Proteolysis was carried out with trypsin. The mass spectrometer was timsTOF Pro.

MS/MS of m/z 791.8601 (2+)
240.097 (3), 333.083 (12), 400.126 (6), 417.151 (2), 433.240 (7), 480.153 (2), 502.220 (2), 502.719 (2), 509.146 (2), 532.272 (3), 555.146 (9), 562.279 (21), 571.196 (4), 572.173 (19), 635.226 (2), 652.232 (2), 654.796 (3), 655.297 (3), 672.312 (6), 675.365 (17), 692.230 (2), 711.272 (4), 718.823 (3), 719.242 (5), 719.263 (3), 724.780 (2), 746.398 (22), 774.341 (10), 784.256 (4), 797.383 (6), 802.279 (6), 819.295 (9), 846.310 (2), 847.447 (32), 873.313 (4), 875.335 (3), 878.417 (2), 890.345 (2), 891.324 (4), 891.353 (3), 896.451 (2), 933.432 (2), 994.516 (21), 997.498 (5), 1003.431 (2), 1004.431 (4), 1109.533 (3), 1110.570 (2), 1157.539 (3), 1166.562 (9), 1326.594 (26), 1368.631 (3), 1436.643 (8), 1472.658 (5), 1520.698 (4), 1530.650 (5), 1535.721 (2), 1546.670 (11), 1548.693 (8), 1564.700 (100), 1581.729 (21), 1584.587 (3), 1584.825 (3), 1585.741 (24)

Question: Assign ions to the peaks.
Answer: y4 (433.240); y5 (562.279); y6 (675.365); y7 (746.398); y8 (847.447); y9 (994.516); y10 (1109.533); y11 (1166.562); y12 (1326.594); b3 (417.151); y12-H2O++ (654.796); y13-H2O (1436.643); y13-H2O++ (718.823); b2-NH3 (240.097); b3-NH3 (400.126); b5-H2O (571.196); b5-NH3 (572.173); b6-NH3 (719.242); b7-H2O (819.295); b8-H2O (890.345); b8-NH3 (891.324); b9-H2O (1003.431); int. C(+57.02)GD (333.083); int. C(+57.02)GDF (480.153); y12-H2O++ 13C (655.297)

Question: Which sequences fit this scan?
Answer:
1) QQC(+57.02)GDFTALEQASK (high, 99%)

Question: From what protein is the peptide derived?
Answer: Intelectin 3 (itln3, A0A6P6QQS8, Carassius auratus), residues 312 to 325 (not unique: other genes encoding it, 2).

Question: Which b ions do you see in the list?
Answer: b3.